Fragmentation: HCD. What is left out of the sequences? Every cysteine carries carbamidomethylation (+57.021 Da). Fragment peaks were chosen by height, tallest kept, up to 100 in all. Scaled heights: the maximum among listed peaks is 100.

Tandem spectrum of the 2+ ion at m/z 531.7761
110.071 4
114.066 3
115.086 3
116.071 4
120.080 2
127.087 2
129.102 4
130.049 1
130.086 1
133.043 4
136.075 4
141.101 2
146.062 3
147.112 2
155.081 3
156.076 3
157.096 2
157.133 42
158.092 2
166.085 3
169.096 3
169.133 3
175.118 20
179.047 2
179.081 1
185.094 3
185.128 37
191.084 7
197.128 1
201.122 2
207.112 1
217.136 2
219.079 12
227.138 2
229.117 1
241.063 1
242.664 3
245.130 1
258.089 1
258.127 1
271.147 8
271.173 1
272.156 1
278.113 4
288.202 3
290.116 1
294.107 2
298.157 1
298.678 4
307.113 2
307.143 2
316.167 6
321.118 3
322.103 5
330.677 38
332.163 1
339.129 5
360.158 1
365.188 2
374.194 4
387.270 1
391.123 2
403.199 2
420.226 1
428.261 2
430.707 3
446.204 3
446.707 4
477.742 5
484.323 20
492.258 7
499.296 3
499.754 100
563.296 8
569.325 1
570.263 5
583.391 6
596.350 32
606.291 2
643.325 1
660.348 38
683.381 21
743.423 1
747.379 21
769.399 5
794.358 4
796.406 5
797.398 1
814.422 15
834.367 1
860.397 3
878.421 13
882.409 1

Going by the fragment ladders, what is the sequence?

Converting the precursor at m/z 531.7761 (2+) to neutral mass gives 1061.538 Da.

Stepping through the y ions from the C-terminus, beginning from water plus a proton (19.018):
y1 175.118: +156.100 = R
y2 288.202: +113.084 = L/I
y4 492.258: +204.056 = a gap that could be G + M(+15.99)
y5 563.296: +71.038 = A
y6 660.348: +97.052 = P
y7 747.379: +87.031 = S
y8 878.421: +131.042 = M
MH+ - last y ion: 184.12 = a gap that could be A + L/I

b-ion series, N-terminus onward, starting at 1.007 (a proton):
b2 185.128: +184.121 = a gap that could be A + L/I
b3 316.167: +131.039 = M
b4 403.199: +87.032 = S

These singly charged ions give only part of the sequence: <gap 184.121>MSPA<gap 204.056>LR. L is written for L/I.

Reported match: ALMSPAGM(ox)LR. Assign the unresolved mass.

AL accounts for the 184.121 gap (calc. 184.121).
GM(ox) accounts for the 204.056 gap (calc. 204.057).
Peptide mass: 1061.536 Da (calculated).

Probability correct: 99%
Explained peaks: 141.10: int PA-CO, 157.13: a2, 158.09: y1-NH3, 169.10: int PA, 175.12: y1, 185.13: b2, 191.08: int MS-CO, 217.14: int LM-CO, 219.08: int MS, 245.13: int LM, 271.17: y2-NH3, 288.20: y2, 298.16: b3-H2O, 298.68: y6-CH4SO 2+, 316.17: b3, 330.68: y6 2+, 332.16: int LMS, 365.19: y7-H2O 2+, 374.19: y7 2+, 403.20: b4, 428.26: y4-CH4SO, 430.71: y8-H2O 2+, 492.26: y4, 499.30: y5-CH4SO, 563.30: y5, 596.35: y6-CH4SO, 643.33: y6-NH3, 660.35: y6, 683.38: y7-CH4SO, 747.38: y7, 814.42: y8-CH4SO, 878.42: y8